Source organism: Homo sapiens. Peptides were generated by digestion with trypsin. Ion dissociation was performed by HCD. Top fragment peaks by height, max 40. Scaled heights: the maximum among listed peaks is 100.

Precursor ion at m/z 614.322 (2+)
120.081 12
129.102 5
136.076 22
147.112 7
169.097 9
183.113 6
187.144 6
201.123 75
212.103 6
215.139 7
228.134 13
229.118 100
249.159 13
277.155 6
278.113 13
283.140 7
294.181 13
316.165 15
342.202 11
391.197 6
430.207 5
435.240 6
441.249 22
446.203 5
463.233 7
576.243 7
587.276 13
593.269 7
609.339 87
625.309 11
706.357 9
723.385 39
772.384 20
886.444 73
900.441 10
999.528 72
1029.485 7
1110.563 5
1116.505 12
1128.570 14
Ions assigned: {"120.081": "immonium F", "129.102": "y1-H2O", "136.076": "immonium Y", "147.112": "y1", "169.097": "internal-PA", "201.123": "a2", "212.103": "internal-NP", "229.118": "b2", "277.155": "y2-NH3", "278.113": "internal-YN", "283.140": "internal-NPA", "294.181": "y2", "316.165": "internal-PAF", "342.202": "b3", "391.197": "internal-IYN", "430.207": "internal-NPAF", "441.249": "y3", "446.203": "internal-YNPA", "463.233": "internal-PAFF", "609.339": "y5", "706.357": "y6-NH3", "723.385": "y6", "886.444": "y7", "999.528": "y8", "1128.570": "y9"}
Match: VQ(deam)IYNPAFFK (confidence 99%)
Modifications: deamidation on Q2
Formula: C61H86N12O15
Cleavages seen: 8 of 9
Source protein: CMP-N-acetylneuraminate-beta-galactosamide-alpha-2,3-sialyltransferase 2 (ST3GAL2, Q16842)
Residues: 254-263
Organism: Homo sapiens
Neutral mass: 1226.629 Da